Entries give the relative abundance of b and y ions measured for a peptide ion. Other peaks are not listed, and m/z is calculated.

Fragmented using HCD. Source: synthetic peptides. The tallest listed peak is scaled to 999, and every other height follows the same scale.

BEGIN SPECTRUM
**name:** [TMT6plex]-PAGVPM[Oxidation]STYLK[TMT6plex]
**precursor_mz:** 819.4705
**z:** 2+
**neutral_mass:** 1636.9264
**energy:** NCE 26
No., mz, Intensity, Ion
1, 376.276, 340, y1
2, 398.260, 140, b2
3, 455.282, 230, b3
4, 489.360, 110, y2
5, 542.799, 30, y7(2+)
6, 554.350, 999, b4
7, 652.423, 80, y3
8, 753.471, 70, y4
9, 798.438, 110, b6
10, 840.503, 50, y5
11, 986.518, 40, b8
12, 1084.591, 490, y7
13, 1149.581, 40, b9
14, 1183.659, 30, y8
15, 1240.681, 50, y9
16, 1262.665, 80, b10
END SPECTRUM

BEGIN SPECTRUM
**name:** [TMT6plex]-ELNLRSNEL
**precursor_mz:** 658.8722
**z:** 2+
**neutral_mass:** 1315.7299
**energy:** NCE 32
No., mz, Intensity, Ion
1, 132.102, 30, y1
2, 261.145, 40, y2
3, 359.213, 410, b1
4, 375.187, 30, y3
5, 428.266, 420, b5(2+)
6, 462.219, 20, y4
7, 471.782, 120, b6(2+)
8, 472.297, 190, b2
9, 528.804, 170, b7(2+)
10, 586.340, 340, b3
11, 593.325, 999, b8(2+)
12, 618.321, 70, y5
13, 699.424, 250, b4
14, 731.405, 70, y6
15, 845.448, 120, y7
16, 958.532, 240, y8
END SPECTRUM

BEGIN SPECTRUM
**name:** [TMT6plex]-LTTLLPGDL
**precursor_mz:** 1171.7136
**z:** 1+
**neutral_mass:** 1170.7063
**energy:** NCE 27
No., mz, Intensity, Ion
1, 343.254, 30, b1
2, 401.203, 50, y4
3, 444.302, 40, b2
4, 514.287, 20, y5
5, 545.350, 70, b3
6, 658.434, 330, b4
7, 771.518, 999, b5
8, 868.570, 10, b6
9, 925.592, 20, b7
10, 1040.619, 100, b8
END SPECTRUM

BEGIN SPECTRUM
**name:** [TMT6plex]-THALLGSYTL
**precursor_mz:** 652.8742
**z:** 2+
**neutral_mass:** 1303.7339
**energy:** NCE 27
No., mz, Intensity, Ion
1, 233.150, 90, y2
2, 383.245, 50, b5(2+)
3, 396.213, 20, y3
4, 411.755, 70, b6(2+)
5, 455.271, 140, b7(2+)
6, 468.277, 10, b2
7, 536.803, 70, b8(2+)
8, 539.314, 40, b3
9, 587.327, 180, b9(2+)
10, 652.398, 999, b4
11, 765.482, 80, b5
12, 822.503, 40, b6
13, 909.536, 50, b7
14, 1072.599, 30, b8
END SPECTRUM

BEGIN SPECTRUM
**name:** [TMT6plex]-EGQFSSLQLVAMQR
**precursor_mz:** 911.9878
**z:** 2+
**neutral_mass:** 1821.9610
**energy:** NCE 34
No., mz, Intensity, Ion
1, 175.119, 999, y1
2, 359.213, 819, b1
3, 416.234, 390, b2
4, 434.218, 260, y3
5, 505.255, 470, y4
6, 544.293, 809, b3
7, 604.324, 250, y5
8, 691.361, 420, b4
9, 778.393, 420, b5
10, 845.466, 539, y7
11, 865.425, 589, b6
12, 978.509, 300, b7
13, 1045.582, 210, y9
14, 1106.568, 879, b8
15, 1132.614, 569, y10
16, 1219.652, 599, b9
17, 1279.683, 400, y11
18, 1318.720, 569, b10
19, 1389.758, 350, b11
20, 1464.763, 689, y13
END SPECTRUM

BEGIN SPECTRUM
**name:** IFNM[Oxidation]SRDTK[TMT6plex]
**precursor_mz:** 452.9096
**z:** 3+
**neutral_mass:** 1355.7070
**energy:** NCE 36
No., mz, Intensity, Ion
1, 261.160, 107, b2
2, 374.729, 143, y4(2+)
3, 376.276, 428, y1
4, 418.245, 357, y5(2+)
5, 477.323, 285, y2
6, 491.763, 178, y6(2+)
7, 548.785, 963, y7(2+)
8, 592.350, 250, y3
9, 622.319, 999, y8(2+)
END SPECTRUM

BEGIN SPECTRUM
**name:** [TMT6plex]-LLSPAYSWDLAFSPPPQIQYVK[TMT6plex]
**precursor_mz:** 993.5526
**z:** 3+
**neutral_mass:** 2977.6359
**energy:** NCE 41
No., mz, Intensity, Ion
1, 343.254, 699, b1
2, 376.276, 689, y1
3, 456.338, 450, b2
4, 475.344, 290, y2
5, 543.370, 769, b3
6, 552.834, 140, y7(2+)
7, 601.361, 579, y8(2+)
8, 638.407, 370, y3
9, 649.887, 100, y9(2+)
10, 711.460, 999, b5
11, 766.466, 350, y4
12, 874.524, 639, b6
13, 879.550, 250, y5
14, 961.556, 470, b7
15, 1104.661, 230, y7
16, 1134.599, 80, y17(2+)
17, 1201.714, 300, y8
18, 1262.662, 310, b9
19, 1298.767, 220, y9
END SPECTRUM

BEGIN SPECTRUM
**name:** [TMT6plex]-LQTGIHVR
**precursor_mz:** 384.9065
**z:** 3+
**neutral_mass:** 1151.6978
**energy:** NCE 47
No., mz, Intensity, Ion
1, 175.119, 749, y1
2, 206.127, 190, y3(2+)
3, 274.187, 480, y2
4, 343.254, 999, b1
5, 411.246, 310, y3
6, 471.313, 430, b2
7, 524.330, 30, y4
8, 572.361, 100, b3
9, 581.352, 50, y5
10, 629.382, 60, b4
END SPECTRUM

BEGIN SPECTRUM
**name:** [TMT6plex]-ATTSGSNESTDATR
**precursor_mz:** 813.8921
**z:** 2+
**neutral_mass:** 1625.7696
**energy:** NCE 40
No., mz, Intensity, Ion
1, 175.119, 360, y1
2, 276.167, 70, y2
3, 301.207, 400, b1
4, 347.204, 999, y3
5, 402.255, 200, b2
6, 462.231, 70, y4
7, 503.303, 120, b3
8, 563.278, 60, y5
9, 590.335, 110, b4
10, 647.356, 120, b5
11, 650.310, 190, y6
12, 734.388, 80, b6
13, 779.353, 60, y7
14, 848.431, 130, b7
15, 977.474, 120, b8
16, 1037.449, 110, y10
17, 1124.481, 100, y11
18, 1225.529, 80, y12
19, 1280.580, 90, b11
20, 1326.577, 80, y13
END SPECTRUM

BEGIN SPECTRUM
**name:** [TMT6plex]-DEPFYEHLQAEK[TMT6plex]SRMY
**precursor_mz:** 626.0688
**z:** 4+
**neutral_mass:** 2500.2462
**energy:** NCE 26
No., mz, Intensity, Ion
1, 474.240, 272, b2
2, 497.936, 454, y10(3+)
3, 540.950, 91, y11(3+)
4, 557.300, 272, y7(2+)
5, 571.292, 91, b3
6, 574.267, 545, b7(2+)
7, 595.305, 182, y12(3+)
8, 621.329, 999, y8(2+)
9, 630.809, 182, b8(2+)
10, 676.679, 91, y14(3+)
11, 677.871, 818, y9(2+)
12, 694.838, 91, b9(2+)
13, 718.361, 363, b4
14, 746.401, 454, y10(2+)
15, 810.922, 182, y11(2+)
16, 881.424, 91, b5
17, 892.454, 91, y12(2+)
18, 1010.467, 272, b6
END SPECTRUM

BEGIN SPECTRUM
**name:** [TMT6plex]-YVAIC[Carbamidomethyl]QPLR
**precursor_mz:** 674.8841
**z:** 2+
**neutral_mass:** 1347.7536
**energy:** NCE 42
No., mz, Intensity, Ion
1, 175.119, 899, y1
2, 288.203, 260, y2
3, 385.256, 270, y3
4, 393.234, 699, b1
5, 492.302, 519, b2
6, 513.314, 80, y4
7, 563.339, 999, b3
8, 673.345, 120, y5
9, 676.423, 519, b4
10, 786.429, 70, y6
11, 836.454, 200, b5
12, 857.466, 150, y7
13, 956.535, 210, y8
14, 964.512, 90, b6
END SPECTRUM

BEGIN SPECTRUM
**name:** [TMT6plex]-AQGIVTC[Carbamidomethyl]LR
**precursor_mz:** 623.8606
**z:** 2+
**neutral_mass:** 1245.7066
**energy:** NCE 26
No., mz, Intensity, Ion
1, 175.119, 999, y1
2, 288.203, 130, y2
3, 301.207, 839, b1
4, 429.266, 480, b2
5, 486.287, 150, b3
6, 549.281, 170, y4
7, 599.371, 500, b4
8, 648.350, 220, y5
9, 698.440, 709, b5
10, 761.434, 130, y6
11, 799.488, 490, b6
12, 818.455, 559, y7
13, 946.514, 919, y8
14, 959.518, 480, b7
15, 1072.602, 470, b8
END SPECTRUM

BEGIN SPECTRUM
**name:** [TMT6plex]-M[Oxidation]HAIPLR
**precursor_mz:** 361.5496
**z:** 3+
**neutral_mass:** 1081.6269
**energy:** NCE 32
No., mz, Intensity, Ion
1, 175.119, 410, y1
2, 193.132, 120, y3(2+)
3, 257.636, 579, b2(2+)
4, 288.203, 70, y2
5, 293.154, 180, b3(2+)
6, 353.722, 20, y6(2+)
7, 377.206, 80, b1
8, 385.256, 999, y3
9, 498.340, 210, y4
10, 514.265, 330, b2
11, 569.377, 130, y5
12, 585.302, 110, b3
END SPECTRUM

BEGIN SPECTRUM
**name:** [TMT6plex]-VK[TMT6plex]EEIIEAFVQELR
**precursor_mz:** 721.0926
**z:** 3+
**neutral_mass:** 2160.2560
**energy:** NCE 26
No., mz, Intensity, Ion
1, 175.119, 370, y1
2, 288.203, 300, y2
3, 343.752, 120, b2(2+)
4, 408.273, 310, b3(2+)
5, 472.794, 749, b4(2+)
6, 529.337, 929, b5(2+)
7, 545.304, 200, y4
8, 585.879, 879, b6(2+)
9, 644.373, 210, y5
10, 650.400, 999, b7(2+)
11, 685.918, 789, b8(2+)
12, 759.453, 619, b9(2+)
13, 791.441, 350, y6
14, 808.987, 490, b10(2+)
15, 862.478, 430, y7
16, 873.016, 280, b11(2+)
17, 917.020, 180, y13(2+)
18, 937.537, 809, b12(2+)
19, 991.521, 490, y8
20, 994.079, 260, b13(2+)
21, 1104.605, 330, y9
22, 1217.689, 220, y10
23, 1346.731, 120, y11
END SPECTRUM